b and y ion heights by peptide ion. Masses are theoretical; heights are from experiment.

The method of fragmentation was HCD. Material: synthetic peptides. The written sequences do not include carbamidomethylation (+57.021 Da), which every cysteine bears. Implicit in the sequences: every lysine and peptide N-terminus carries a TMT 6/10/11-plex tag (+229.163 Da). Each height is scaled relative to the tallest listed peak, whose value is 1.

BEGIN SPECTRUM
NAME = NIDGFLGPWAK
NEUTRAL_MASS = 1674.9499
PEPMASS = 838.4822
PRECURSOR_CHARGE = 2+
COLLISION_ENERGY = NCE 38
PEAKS
344.213 0.78 b(1),
376.276 0.66 y(1),
447.313 0.47 y(2),
457.297 0.27 b(2),
572.324 1.00 b(3),
629.346 0.32 b(4),
633.392 0.08 y(3),
730.445 0.49 y(4),
776.414 0.57 b(5),
787.466 0.73 y(5),
889.498 0.32 b(6),
900.550 0.23 y(6),
946.520 0.34 b(7),
1043.572 0.03 b(8),
1047.619 0.05 y(7),
1104.640 0.31 y(8),
1219.667 0.10 y(9),
1229.652 0.08 b(9),
1300.689 0.05 b(10),
1332.751 0.04 y(10)
END SPECTRUM

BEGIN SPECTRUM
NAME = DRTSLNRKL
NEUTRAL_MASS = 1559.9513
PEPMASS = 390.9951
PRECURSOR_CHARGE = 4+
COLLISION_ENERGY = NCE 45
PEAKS
132.102 0.13 y(1),
251.153 0.29 b(2)++,
301.677 0.07 b(3)++,
345.197 1.00 b(1),
358.207 0.13 b(7)+++,
380.256 0.25 y(4)++,
401.735 0.09 b(5)++,
406.261 0.07 y(8)+++,
436.798 0.17 y(5)++,
458.756 0.29 b(6)++,
480.314 0.43 y(6)++,
489.360 0.29 y(2),
530.837 0.18 y(7)++,
536.807 0.18 b(7)++,
916.505 0.06 b(6)
END SPECTRUM

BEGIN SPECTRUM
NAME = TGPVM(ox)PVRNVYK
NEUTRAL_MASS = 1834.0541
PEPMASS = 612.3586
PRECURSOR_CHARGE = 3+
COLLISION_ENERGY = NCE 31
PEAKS
331.218 0.71 b(1),
376.276 0.57 y(1),
388.239 0.43 b(2),
539.339 1.00 y(2),
542.313 0.43 b(8)++,
552.840 0.57 y(7)++,
584.361 0.57 b(4),
638.407 0.29 y(3),
731.396 0.43 b(5),
752.450 0.43 y(4),
752.929 0.29 y(11)++
END SPECTRUM

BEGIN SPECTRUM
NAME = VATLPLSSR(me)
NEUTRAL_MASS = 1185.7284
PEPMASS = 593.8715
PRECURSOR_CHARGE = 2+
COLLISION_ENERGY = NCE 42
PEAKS
189.135 0.87 y(1),
276.167 0.10 y(2),
287.171 0.01 y(5)++,
329.239 0.62 b(1),
363.199 0.07 y(3),
400.276 0.45 b(2),
476.283 0.03 y(4),
501.323 0.91 b(3),
573.336 0.36 y(5),
614.407 1.00 b(4),
686.420 0.09 y(6),
711.460 0.05 b(5),
787.467 0.14 y(7),
824.544 0.06 b(6),
858.504 0.37 y(8),
911.576 0.05 b(7),
998.608 0.02 b(8)
END SPECTRUM

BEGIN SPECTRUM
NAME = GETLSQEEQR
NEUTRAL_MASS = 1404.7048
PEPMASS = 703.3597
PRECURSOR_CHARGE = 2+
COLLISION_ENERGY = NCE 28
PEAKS
175.119 0.27 y(1),
287.192 0.07 b(1),
303.178 1.00 y(2),
416.234 0.26 b(2),
432.220 0.29 y(3),
517.282 0.10 b(3),
561.263 0.04 y(4),
630.366 0.21 b(4),
689.321 0.04 y(5),
717.398 0.09 b(5),
776.353 0.09 y(6),
845.457 0.10 b(6),
889.437 0.05 y(7),
974.499 0.29 b(7),
990.485 0.19 y(8),
1103.542 0.53 b(8),
1231.600 0.08 b(9)
END SPECTRUM

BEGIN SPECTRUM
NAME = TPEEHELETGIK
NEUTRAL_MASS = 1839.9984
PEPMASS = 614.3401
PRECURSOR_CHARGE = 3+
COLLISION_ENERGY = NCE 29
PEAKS
331.218 0.02 b(1),
376.276 0.27 y(1),
412.211 0.38 b(5)++,
476.732 1.00 b(6)++,
489.360 0.10 y(2),
533.274 0.45 b(7)++,
546.381 0.37 y(3),
557.313 0.10 b(3),
578.332 0.11 y(8)++,
597.796 0.72 b(8)++,
642.854 0.03 y(9)++,
647.429 0.40 y(4),
648.319 0.20 b(9)++,
676.830 0.17 b(10)++,
686.356 0.22 b(4),
733.372 0.03 b(11)++,
776.472 0.35 y(5),
889.556 0.26 y(6),
1018.598 0.09 y(7)
END SPECTRUM

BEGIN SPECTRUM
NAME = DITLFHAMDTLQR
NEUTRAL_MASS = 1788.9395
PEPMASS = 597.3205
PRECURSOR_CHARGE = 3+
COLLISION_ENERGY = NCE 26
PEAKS
175.119 0.11 y(1),
303.178 0.04 y(2),
345.197 0.02 b(1),
416.262 0.03 y(3),
458.281 0.02 b(2),
478.774 0.95 b(6)++,
486.240 0.66 y(8)++,
514.292 0.75 b(7)++,
517.309 0.23 y(4),
559.329 0.12 b(3),
559.774 0.13 y(9)++,
579.813 0.13 b(8)++,
632.336 0.26 y(5),
637.326 0.30 b(9)++,
672.413 0.47 b(4),
687.850 0.07 b(10)++,
723.382 0.05 y(12)++,
744.392 0.04 b(11)++,
763.377 0.68 y(6),
808.421 0.07 b(12)++,
819.481 0.96 b(5),
834.414 1.00 y(7),
971.473 0.19 y(8),
1118.541 0.02 y(9)
END SPECTRUM

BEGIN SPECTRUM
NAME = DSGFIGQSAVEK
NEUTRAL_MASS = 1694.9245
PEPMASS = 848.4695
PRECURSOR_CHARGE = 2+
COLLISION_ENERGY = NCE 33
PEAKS
345.197 0.73 b(1),
376.276 1.00 y(1),
432.229 0.27 b(2),
489.251 0.28 b(3),
505.318 0.63 y(2),
604.387 0.27 y(3),
636.319 0.72 b(4),
675.424 0.22 y(4),
749.403 0.55 b(5),
762.456 0.37 y(5),
806.425 0.21 b(6),
890.514 0.11 y(6),
934.483 0.22 b(7),
947.536 0.54 y(7),
1021.515 0.12 b(8),
1060.620 0.17 y(8),
1092.552 0.14 b(9),
1191.621 0.13 b(10),
1207.688 0.05 y(9),
1264.710 0.06 y(10),
1320.663 0.10 b(11),
1351.742 0.09 y(11)
END SPECTRUM

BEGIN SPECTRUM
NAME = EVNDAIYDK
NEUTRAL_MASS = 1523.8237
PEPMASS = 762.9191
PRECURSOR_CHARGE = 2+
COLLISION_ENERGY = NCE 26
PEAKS
359.213 0.31 b(1),
376.276 1.00 y(1),
458.281 0.19 b(2),
491.303 0.14 y(2),
572.324 0.13 b(3),
654.366 0.29 y(3),
687.351 0.92 b(4),
758.388 0.22 b(5),
767.450 0.10 y(4),
838.487 0.74 y(5),
871.472 0.20 b(6),
953.514 0.12 y(6),
1034.536 0.09 b(7),
1067.557 0.22 y(7),
1149.562 0.76 b(8),
1166.625 0.23 y(8)
END SPECTRUM

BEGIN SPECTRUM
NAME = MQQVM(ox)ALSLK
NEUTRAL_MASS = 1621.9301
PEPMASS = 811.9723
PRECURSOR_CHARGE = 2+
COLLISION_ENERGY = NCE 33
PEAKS
361.211 0.74 b(1),
376.276 1.00 y(1),
489.269 0.59 b(2),
489.360 0.38 y(2),
576.392 0.74 y(3),
617.328 0.76 b(3),
689.476 0.21 y(4),
716.396 0.67 b(4),
760.513 0.38 y(5),
863.432 0.10 b(5),
907.548 0.12 y(6),
934.469 0.11 b(6),
1006.617 0.07 y(7),
1047.553 0.09 b(7),
1247.669 0.03 b(9),
1262.734 0.05 y(9)
END SPECTRUM

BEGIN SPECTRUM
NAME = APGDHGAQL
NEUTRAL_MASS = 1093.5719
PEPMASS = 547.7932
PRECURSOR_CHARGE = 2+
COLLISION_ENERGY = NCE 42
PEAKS
132.102 0.03 y(1),
260.160 0.02 y(2),
301.207 0.25 b(1),
354.187 0.83 b(5)++,
382.698 1.00 b(6)++,
418.217 0.20 b(7)++,
455.282 0.05 b(3),
482.246 0.03 b(8)++,
525.278 0.01 y(5),
570.308 0.85 b(4),
707.367 0.04 b(5),
764.389 0.03 b(6),
794.379 0.02 y(8),
835.426 0.01 b(7)
END SPECTRUM

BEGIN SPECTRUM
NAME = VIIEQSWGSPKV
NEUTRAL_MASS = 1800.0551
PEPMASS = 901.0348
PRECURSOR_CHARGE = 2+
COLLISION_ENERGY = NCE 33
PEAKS
329.239 0.76 b(1),
442.323 0.77 b(2),
475.344 0.02 y(2),
555.407 0.46 b(3),
572.397 1.00 y(3),
659.429 0.25 y(4),
684.449 0.45 b(4),
716.450 0.50 y(5),
812.508 0.29 b(5),
842.495 0.36 b(11)++,
899.540 0.27 b(6),
902.530 0.29 y(6),
989.562 0.33 y(7),
1085.619 0.09 b(7),
1117.620 0.20 y(8),
1142.641 0.13 b(8),
1229.673 0.25 b(9),
1246.663 0.26 y(9),
1359.747 0.20 y(10),
1472.831 0.18 y(11)
END SPECTRUM

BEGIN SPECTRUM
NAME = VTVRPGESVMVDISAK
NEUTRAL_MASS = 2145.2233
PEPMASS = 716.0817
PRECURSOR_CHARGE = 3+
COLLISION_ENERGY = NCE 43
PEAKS
329.239 0.29 b(1),
343.232 0.13 b(4)++,
376.276 0.82 y(1),
430.286 0.21 b(2),
447.313 0.61 y(2),
484.790 0.13 b(7)++,
528.306 0.23 b(8)++,
529.355 0.19 b(3),
534.345 0.71 y(3),
577.840 0.19 b(9)++,
643.360 0.31 b(10)++,
647.429 0.47 y(4),
685.456 0.06 b(4),
692.895 0.13 b(11)++,
750.408 1.00 b(12)++,
762.456 0.32 y(5),
806.950 0.07 b(13)++,
850.466 0.05 b(14)++,
861.524 0.14 y(6),
909.503 0.07 y(15)++,
968.573 0.05 b(7),
992.565 0.12 y(7),
1055.605 0.06 b(8),
1154.673 0.04 b(9),
1178.665 0.03 y(9),
1285.714 0.06 b(10),
1461.782 0.04 y(12),
1499.809 0.19 b(12)
END SPECTRUM